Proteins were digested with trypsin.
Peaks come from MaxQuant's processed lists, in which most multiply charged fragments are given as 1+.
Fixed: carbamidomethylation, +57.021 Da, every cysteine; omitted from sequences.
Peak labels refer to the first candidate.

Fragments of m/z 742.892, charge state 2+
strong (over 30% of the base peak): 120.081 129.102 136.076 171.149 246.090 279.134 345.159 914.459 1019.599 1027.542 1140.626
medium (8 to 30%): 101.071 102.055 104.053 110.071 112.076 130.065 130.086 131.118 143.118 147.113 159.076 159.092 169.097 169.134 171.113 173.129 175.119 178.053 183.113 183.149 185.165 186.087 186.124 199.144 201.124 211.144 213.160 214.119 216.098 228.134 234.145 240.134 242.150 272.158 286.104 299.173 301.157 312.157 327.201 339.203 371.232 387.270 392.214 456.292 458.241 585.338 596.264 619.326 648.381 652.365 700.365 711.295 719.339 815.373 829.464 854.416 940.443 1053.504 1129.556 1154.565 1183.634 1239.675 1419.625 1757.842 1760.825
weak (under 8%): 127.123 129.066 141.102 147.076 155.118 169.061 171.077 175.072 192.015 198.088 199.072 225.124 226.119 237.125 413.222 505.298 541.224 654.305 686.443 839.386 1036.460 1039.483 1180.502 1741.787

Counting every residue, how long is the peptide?
13 amino acid residues.

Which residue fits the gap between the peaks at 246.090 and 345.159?
A gap of 99.069 fits valine (V), residue mass 99.068.

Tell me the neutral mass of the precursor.
Computed: 1483.769 Da. Method: (m/z − 1.00728) × 2.

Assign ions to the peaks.
175.119 (y1 +R); 456.292 (y4 +PLA); 585.338 (y5 +E); 700.365 (y6 +D); 914.459 (y8 +VD); 1027.542 (y9 +I); 1140.626 (y10 +L); 246.090 (b2 +MN); 345.159 (b3 +V); 458.241 (b4 +L); 327.201 (internal NVL); 102.055 (E immonium); 104.053 (M immonium)

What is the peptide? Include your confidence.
{"MNVLIVDDEPLAR": "99%"}

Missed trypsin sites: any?
It has none.

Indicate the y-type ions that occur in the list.
y1, y4, y5, y6, y8, y9 and y10.